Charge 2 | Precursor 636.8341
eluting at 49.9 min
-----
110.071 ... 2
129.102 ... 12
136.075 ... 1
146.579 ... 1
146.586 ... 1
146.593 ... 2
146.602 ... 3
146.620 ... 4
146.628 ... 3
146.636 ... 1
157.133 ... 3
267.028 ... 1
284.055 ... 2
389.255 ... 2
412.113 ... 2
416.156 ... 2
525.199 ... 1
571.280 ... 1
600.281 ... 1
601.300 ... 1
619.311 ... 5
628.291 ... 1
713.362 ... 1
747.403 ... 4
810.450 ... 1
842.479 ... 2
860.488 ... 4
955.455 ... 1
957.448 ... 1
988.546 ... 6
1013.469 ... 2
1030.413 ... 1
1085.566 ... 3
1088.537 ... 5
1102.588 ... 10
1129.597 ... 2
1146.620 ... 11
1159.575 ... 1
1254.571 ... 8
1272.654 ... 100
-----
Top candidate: AIYDHINEGKL
Conf.: fairly confident
PTMs: none
Precursor error: +2.1 ppm
Intensity explained: 54%
Organism: Homo sapiens
Residues the ladder does not order: A1-I2, Y3-D4, N7-G9
Peaks accounted for:
  110.071 immonium H
  136.075 immonium Y
  157.133 a2
  571.280 b10^2+
  600.281 b5
  713.362 b6
  810.450 y7
  1013.469 b9
  1088.537 y9
  1272.654 prec

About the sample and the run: Sample from Homo sapiens. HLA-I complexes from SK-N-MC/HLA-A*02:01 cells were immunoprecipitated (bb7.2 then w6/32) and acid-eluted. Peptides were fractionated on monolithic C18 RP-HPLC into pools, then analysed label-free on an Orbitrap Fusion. Conditions of this sample: run type: fraction series; strain: SK-N-MC expressing HLA-A*02:01; material: cells; health: Ewing sarcoma; treatment: untreated; extract: HLA class I peptides (bb7.2 immunoprecipitation); fraction: 8. Enzyme: none (no digestion step). What were the spectra measured on? Orbitrap Fusion.